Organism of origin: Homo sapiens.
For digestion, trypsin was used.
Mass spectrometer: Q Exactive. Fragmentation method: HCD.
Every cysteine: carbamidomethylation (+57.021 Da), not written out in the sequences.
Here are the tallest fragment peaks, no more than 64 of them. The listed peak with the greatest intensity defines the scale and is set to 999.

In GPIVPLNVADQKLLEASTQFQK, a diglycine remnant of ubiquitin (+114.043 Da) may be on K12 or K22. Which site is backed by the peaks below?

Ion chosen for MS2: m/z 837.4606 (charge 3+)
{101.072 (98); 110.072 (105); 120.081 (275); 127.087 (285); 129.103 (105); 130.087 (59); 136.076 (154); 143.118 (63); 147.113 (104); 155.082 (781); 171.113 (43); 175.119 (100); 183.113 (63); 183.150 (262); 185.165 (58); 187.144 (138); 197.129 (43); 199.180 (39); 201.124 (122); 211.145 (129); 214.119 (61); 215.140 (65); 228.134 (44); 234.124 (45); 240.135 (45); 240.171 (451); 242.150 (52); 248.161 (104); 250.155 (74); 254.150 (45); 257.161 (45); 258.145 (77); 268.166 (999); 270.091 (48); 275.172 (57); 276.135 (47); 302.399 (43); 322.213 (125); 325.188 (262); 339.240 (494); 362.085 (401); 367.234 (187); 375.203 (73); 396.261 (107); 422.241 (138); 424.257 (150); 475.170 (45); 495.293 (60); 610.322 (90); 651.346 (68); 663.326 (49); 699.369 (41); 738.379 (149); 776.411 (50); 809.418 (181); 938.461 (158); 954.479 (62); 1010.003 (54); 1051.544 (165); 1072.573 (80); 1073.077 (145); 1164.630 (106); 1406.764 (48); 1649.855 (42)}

The peptide is GPIVPLNVADQK[GG]LLEASTQFQK; the site is K12. With the modification on K12 there is a fit to y_7 at 809.418, y_8 at 938.461 and y_9 at 1051.544; with it on K22 there is not.

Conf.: very high
Fragment ions: Q immonium at 101.072 | F immonium at 120.081 | a_2 at 127.087 | y_1-H2O at 129.103 | y_1-NH3 at 130.087 | int. VA-CO at 143.118 | y_1 at 147.113 | b_2 at 155.082 | int. VA at 171.113 | int. PI-CO at 183.150 | int. VP at 197.129 | int. PI at 211.145 | int. NV at 214.119 | int. LN at 228.134 | a_3 at 240.171 | b_3-H2O at 250.155 | y_2-H2O at 257.161 | y_2-NH3 at 258.145 | b_3 at 268.166 | y_2 at 275.172 | int. QF at 276.135 | int. PLN at 325.188 | a_4 at 339.240 | b_4 at 367.234 | y_3 at 422.241 | int. VPLN at 424.257 | int. PLNVA at 495.293 | int. PLNVAD at 610.322 | y_5 at 651.346 | y_6 at 738.379 | y_7 at 809.418 | y_8 at 938.461 | y_9 at 1051.544 | y_18^2 at 1072.573 | y_18^2 iso1 at 1073.077 | y_10 at 1164.630 | y_11 at 1406.764 | y_13 at 1649.855